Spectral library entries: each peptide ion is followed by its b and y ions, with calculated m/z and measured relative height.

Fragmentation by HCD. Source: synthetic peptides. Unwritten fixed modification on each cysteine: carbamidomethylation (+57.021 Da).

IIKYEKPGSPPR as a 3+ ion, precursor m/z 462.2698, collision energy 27
227.175	7	b2
305.669	14	y6++
369.224	5	y3
369.716	4	y7++
434.238	3	y8++
456.257	4	y4
513.278	7	y5
515.769	30	y9++
518.334	2	b4
579.817	100	y10++
610.331	34	y6
636.359	18	y11++
647.376	2	b5
738.426	4	y7
775.471	2	b6
867.468	4	y8
1030.532	5	y9

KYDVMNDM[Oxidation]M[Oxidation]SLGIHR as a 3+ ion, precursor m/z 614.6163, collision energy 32
156.593	5	y2++
175.119	33	y1
241.645	7	y4++
292.166	7	b2
298.187	5	y5++
312.178	30	y2
341.703	4	y6++
407.193	8	b3
415.221	7	y7++
425.262	10	y3
433.689	8	b7++
482.283	100	y4
488.739	7	y8++
506.261	17	b4
507.207	9	b8++
546.252	5	y9++
580.725	3	b9++
595.367	40	y5
603.274	9	y10++
624.241	2	b10++
637.301	18	b5
668.794	10	y11++
682.399	50	y6
718.328	4	y12++
751.344	6	b6
775.842	7	y13++
829.435	13	y7
857.373	5	y14++
866.371	25	b7
976.470	3	y8
1013.407	8	b8
1091.497	2	y9
1205.540	2	y10
1247.474	3	b10
1336.581	1	y11

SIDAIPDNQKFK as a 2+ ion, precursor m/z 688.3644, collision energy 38
147.113	4	y1
201.123	41	b2
294.181	7	y2
316.150	100	b3
387.187	34	b4
422.276	10	y3
438.732	6	y7++
500.271	3	b5
550.335	3	y4
664.378	14	y5
712.351	11	b7
779.405	4	y6
876.457	65	y7
989.541	4	y8
1060.579	3	y9
1175.605	4	y10

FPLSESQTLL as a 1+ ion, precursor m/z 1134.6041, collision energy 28
245.128	29	b2
358.213	19	b3
445.245	30	b4
574.287	75	b5
661.319	29	b6
789.378	77	b7
890.425	79	b8
987.536	26	y9
1003.509	100	b9

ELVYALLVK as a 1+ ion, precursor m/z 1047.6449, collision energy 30
147.113	16	y1
243.134	28	b2
246.181	9	y2
342.202	32	b3
359.265	26	y3
472.349	38	y4
505.266	16	b4
543.386	18	y5
576.303	82	b5
689.387	100	b6
706.450	22	y6
802.471	40	b7
805.518	9	y7
901.539	8	b8

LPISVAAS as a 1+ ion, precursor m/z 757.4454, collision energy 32
177.087	4	y2
211.144	100	b2
248.124	8	y3
324.228	37	b3
411.260	69	b4
434.225	6	y5
510.329	31	b5
581.366	43	b6
644.361	14	y7
652.403	15	b7

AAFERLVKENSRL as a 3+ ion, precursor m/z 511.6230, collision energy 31
132.102	7	y1
143.081	15	b2
288.150	2	b5++
288.203	1	y2
290.150	2	b3
344.692	3	b6++
373.711	9	y6++
375.235	7	y3
423.246	2	y7++
479.788	2	y8++
489.278	15	y4
522.795	7	b9++
557.838	8	y9++
575.294	5	b5
618.321	27	y5
622.359	19	y10++
688.378	14	b6
695.894	100	y11++
701.383	3	b12++
731.412	36	y12++
746.416	16	y6
787.446	17	b7
845.484	2	y7
915.541	3	b8

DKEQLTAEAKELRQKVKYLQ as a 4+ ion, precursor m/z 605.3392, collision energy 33
147.076	100	y1
244.129	32	b2
260.160	15	y2
358.185	3	b6++
373.172	20	b3
501.230	12	b4
501.972	18	y12+++
551.319	7	y4
568.665	10	y14+++
588.367	10	y9++
602.348	17	y15+++
614.314	10	b5
640.042	10	y16+++
652.888	20	y10++
682.728	7	y17+++
716.935	13	y11++
720.399	17	b18+++
725.743	7	y18+++
752.454	23	y12++
758.094	12	b19+++
816.975	17	y13++
852.494	23	y14++
903.018	18	y15++
959.560	13	y16++

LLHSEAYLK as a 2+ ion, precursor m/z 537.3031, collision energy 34
147.113	36	y1
227.175	5	b2
260.197	20	y2
364.234	19	b3
423.260	5	y3
424.219	100	y7++
451.266	2	b4
480.761	15	y8++
494.297	9	y4
580.309	2	b5
623.340	11	y5
651.346	17	b6
710.372	51	y6
814.409	16	b7
847.431	34	y7
927.493	1	b8
960.515	4	y8